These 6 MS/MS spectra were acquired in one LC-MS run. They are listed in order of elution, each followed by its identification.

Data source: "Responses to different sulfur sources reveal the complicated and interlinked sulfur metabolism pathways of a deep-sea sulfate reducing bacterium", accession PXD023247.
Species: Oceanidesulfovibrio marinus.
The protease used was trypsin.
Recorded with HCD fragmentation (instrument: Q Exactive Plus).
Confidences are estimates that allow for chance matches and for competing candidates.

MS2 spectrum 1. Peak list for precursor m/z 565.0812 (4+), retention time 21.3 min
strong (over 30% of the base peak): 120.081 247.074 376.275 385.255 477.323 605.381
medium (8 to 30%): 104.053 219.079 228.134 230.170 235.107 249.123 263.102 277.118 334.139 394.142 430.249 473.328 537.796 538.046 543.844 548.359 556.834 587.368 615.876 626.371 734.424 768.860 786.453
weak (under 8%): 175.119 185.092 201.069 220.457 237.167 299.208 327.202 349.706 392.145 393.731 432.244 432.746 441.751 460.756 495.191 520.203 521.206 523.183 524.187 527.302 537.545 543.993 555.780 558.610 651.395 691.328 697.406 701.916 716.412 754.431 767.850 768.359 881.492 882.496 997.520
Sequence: (+229.16)-AEPVAGTTASK(+229.16)PSEPK(+229.16)
Match probability: 90%
Alternatives: n/a
Error: +1.0 ppm; Backbone bonds with an ion: 11 of 15; Order not shown by the fragments: A1-E2, S10-K11, P12-E14
Assignments: cleaved tag = 230.170 | y2^2 = 237.167 | y1 = 376.275 | y5^2 = 393.731 | b2 = 430.249 | y2 = 473.328 | b3 = 527.302 | y7^2 = 615.876 | b4 = 626.371 | y8^2 = 651.395 | b5 = 697.406 | y9^2 = 701.916 | b6 = 754.431 | y5 = 786.453

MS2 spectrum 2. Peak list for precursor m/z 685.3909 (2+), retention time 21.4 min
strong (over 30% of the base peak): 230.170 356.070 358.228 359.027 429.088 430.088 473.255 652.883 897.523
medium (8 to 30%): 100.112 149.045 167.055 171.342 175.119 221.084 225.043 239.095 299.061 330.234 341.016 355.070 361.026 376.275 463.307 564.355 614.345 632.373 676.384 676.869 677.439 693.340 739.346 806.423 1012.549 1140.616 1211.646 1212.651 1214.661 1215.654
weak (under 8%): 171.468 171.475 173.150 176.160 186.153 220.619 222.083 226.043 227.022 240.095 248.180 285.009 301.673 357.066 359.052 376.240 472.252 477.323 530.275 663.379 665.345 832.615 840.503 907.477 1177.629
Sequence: (+229.16)-QDGYITSK(+229.16)
Match probability: 99%
Alternatives: n/a
Error: +1.3 ppm; Backbone bonds with an ion: 7 of 7; Protein match: RrF2 family transcriptional regulator (DQK91_01770, A0A6P1ZN03); Protein positions: 51-58; Order not shown by the fragments: none
Assignments: cleaved tag = 230.170 | a1 = 330.234 | b1 = 358.228 | y1 = 376.275 | y2 = 463.307 | b2 = 473.255 | b3 = 530.275 | y3 = 564.355 | a4 = 665.345 | prec-H2O^2 = 676.384 | prec-NH3^2 = 676.869 | y4 = 677.439 | b4 = 693.340 | b5 = 806.423 | y5 = 840.503 | y6 = 897.523 | b6 = 907.477 | y7 = 1012.549

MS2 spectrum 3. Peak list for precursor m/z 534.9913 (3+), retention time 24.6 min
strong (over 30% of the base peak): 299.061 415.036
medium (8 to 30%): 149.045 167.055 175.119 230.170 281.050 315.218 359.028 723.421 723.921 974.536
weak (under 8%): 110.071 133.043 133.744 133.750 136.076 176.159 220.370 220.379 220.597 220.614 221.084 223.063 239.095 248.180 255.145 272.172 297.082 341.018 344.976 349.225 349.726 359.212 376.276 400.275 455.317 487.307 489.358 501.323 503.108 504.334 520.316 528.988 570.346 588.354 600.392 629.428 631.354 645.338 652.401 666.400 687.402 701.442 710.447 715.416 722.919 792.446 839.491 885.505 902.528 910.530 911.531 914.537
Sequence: (+229.16)-SGLTISADK(+229.16)PR
Match probability: 99%
Alternatives: n/a
Error: +0.9 ppm; Backbone bonds with an ion: 6 of 10; Protein match: Uncharacterized protein (E8L03_00325, A0ABX6NA38); Protein positions: 434-444; Order not shown by the fragments: S1-L3, S6-D8
Assignments: y1 = 175.119 | cleaved tag = 230.170 | y2-NH3 = 255.145 | y2 = 272.172 | y3^2 = 315.218 | b3 = 487.307 | prec-H2O^3 = 528.988 | b4-H2O = 570.346 | b4 = 588.354 | y3 = 629.428 | b9^2 = 666.400 | b5 = 701.442 | y6-NH3 = 885.505 | y6 = 902.528 | b8 = 974.536

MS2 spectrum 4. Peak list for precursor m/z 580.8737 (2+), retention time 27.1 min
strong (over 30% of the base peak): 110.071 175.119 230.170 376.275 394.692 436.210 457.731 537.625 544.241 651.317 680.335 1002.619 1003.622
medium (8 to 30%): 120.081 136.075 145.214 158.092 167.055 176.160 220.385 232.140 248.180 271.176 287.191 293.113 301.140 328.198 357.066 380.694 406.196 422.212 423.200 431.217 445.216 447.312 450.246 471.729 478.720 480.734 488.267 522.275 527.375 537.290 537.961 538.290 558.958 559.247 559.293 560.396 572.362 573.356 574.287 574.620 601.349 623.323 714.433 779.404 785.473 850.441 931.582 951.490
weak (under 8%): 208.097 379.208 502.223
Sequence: (+229.16)-GSNILAK(+229.16)
Match probability: 90%
Alternatives: n/a
Error: -0.2 ppm; Backbone bonds with an ion: 5 of 6; Protein match: UDP-N-acetylenolpyruvoylglucosamine reductase (murB, A0ABX6NE71); Protein positions: 55-61; Order not shown by the fragments: S2-N3
Assignments: cleaved tag = 230.170 | b1 = 287.191 | y1 = 376.275 | y2 = 447.312 | b3 = 488.267 | y3 = 560.396 | prec-NH3^2 = 572.362 | a4 = 573.356 | b4 = 601.349 | b5 = 714.433 | b6 = 785.473

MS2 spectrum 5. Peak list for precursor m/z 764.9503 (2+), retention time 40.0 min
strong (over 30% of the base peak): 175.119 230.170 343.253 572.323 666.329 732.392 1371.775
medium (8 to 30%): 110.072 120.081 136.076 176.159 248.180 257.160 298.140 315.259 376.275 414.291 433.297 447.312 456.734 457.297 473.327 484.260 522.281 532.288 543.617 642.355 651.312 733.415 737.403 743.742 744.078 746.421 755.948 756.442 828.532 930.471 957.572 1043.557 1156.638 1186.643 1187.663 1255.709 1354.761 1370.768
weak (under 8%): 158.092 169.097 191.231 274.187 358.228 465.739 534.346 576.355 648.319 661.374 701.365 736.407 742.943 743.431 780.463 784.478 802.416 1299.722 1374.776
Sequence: (+229.16)-INDETQLLVVR
Match probability: 99%
Alternatives: n/a
Error: +2.4 ppm; Backbone bonds with an ion: 10 of 10; Protein match: Flagellar L-ring protein (flgH, A0A6P1ZK49); Protein positions: 179-189; Order not shown by the fragments: none
Assignments: y1-NH3 = 158.092 | y1 = 175.119 | cleaved tag = 230.170 | y2-NH3 = 257.160 | y2 = 274.187 | a1 = 315.259 | b1 = 343.253 | b2 = 457.297 | b3 = 572.323 | b4 = 701.365 | prec-H2O^2 = 755.948 | prec-NH3^2 = 756.442 | b5 = 802.416 | y7 = 828.532 | b6 = 930.471 | y8 = 957.572 | b7 = 1043.557 | b8 = 1156.638 | y10 = 1186.643 | b9 = 1255.709

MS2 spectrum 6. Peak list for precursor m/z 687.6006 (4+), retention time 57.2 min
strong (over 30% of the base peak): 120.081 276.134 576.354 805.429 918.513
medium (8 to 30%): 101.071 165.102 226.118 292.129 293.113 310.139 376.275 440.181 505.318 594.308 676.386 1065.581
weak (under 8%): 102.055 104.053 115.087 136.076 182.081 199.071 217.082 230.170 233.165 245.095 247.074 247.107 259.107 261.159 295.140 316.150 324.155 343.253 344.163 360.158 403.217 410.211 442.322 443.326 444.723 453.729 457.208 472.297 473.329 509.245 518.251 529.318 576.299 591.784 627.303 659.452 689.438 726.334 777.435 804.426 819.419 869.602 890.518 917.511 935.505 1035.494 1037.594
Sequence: (+229.16)-GYGSPQSEFASEVLMDMLAEK(+229.16)
Match probability: 90%
Alternatives: n/a
Error: +4.9 ppm; Backbone bonds with an ion: 8 of 20; Order not shown by the fragments: G1-S4, P5-Q6, S7-E8, F9-M15, D16-M17
Assignments: imm(Q) = 101.071 | imm(E) = 102.055 | imm(M) = 104.053 | imm(F) = 120.081 | imm(Y) = 136.076 | cleaved tag = 230.170 | internal-SEV = 316.150 | internal-LMD = 360.158 | y1 = 376.275 | y2 = 505.318 | b4-H2O = 576.299 | y3 = 576.354 | b4 = 594.308 | y4 = 689.438 | b6 = 819.419 | y6 = 935.505 | b8 = 1035.494